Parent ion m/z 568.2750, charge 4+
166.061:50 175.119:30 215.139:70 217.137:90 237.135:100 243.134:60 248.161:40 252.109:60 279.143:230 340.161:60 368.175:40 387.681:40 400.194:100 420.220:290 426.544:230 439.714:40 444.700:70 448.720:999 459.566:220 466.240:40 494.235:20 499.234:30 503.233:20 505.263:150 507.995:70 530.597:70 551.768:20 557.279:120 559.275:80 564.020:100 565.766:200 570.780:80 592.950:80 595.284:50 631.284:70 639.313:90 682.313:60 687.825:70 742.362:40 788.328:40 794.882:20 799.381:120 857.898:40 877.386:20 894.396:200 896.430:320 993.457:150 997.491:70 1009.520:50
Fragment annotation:
y1	175.119
a2	215.139
internal-VH	237.135
b2	243.134
internal-NH	252.109
y5++	279.143
internal-PGGGA	340.161
internal-VHM	368.175
y9++	400.194
y4	420.220
y13+++	426.544
y10-H2O++	439.714
y10++	448.720
y14+++	459.566
a4	466.240
b4	494.235
y11++	505.263
y5	557.279
y17+++	559.275
parent-NH3++++	564.020
b10++	565.766
y12++	570.780
y18+++	592.950
b5	595.284
b11++	631.284
y13++	639.313
b6	682.313
b12++	687.825
y8	742.362
y16++	794.882
y9	799.381
b8	894.396
y10	896.430
b9	993.457
y11	1009.520
Interpretation: LENHTSPDVHMLPGGGAHGSTR, probability 0.99
Calculated monoisotopic mass: 2269.0658 Da; Precursor error: +2.2 ppm; Share of listed intensity explained: 87%; Bonds covered: 14 of 21; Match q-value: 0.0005; From protein: Potassium voltage-gated channel subfamily B member 1 (Kcnb1, Q03717); Location: 832-853; Taxon: Mus musculus; Neutral mass: 2269.071 Da

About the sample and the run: The sample material stems from Mus musculus. Experimental condition: material: brain. For digestion, trypsin was used. Spectra were acquired on Q Exactive.